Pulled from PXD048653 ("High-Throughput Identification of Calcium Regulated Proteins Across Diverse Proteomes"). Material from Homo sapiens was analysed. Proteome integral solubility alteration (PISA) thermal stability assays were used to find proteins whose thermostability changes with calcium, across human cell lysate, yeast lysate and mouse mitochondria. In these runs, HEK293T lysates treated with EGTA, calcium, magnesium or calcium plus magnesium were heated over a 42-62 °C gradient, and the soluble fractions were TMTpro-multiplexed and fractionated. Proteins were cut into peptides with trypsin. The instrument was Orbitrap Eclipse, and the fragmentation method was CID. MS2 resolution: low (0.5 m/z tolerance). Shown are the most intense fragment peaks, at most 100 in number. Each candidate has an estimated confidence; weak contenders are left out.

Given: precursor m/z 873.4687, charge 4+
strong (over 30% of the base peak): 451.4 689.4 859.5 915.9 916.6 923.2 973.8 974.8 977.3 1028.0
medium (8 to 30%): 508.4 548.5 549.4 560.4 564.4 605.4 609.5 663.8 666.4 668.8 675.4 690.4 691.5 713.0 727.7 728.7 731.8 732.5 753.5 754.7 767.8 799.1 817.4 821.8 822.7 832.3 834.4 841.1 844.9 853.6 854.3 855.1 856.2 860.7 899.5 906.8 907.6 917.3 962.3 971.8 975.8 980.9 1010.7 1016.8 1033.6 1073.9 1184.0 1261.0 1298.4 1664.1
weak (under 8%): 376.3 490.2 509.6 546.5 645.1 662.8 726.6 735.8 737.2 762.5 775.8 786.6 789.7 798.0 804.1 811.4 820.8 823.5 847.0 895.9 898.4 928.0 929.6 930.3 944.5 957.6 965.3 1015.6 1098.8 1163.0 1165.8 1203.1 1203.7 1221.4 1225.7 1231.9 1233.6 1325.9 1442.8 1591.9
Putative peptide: [+304.2071]-IQENALPMM[+15.9949]LAEPPQNLIAQSQSGTGK[+304.2071]
ID confidence: 55%
Not ruled out: [+304.2071]-IQENALPM[+15.9949]MLAEPPQNLIAQSQSGTGK[+304.2071], probability 45%
Same sequence; the site is what is uncertain.
Species: Homo sapiens
Annotated peaks (best match):
451.4  y1
508.4  y2
609.5  y3
666.4  y4
753.5  y5
915.9  y15 2+
1015.6  y17 2+
546.5  b2
675.4  b3
973.8  b6
509.6  y2 13C
974.8  b6 13C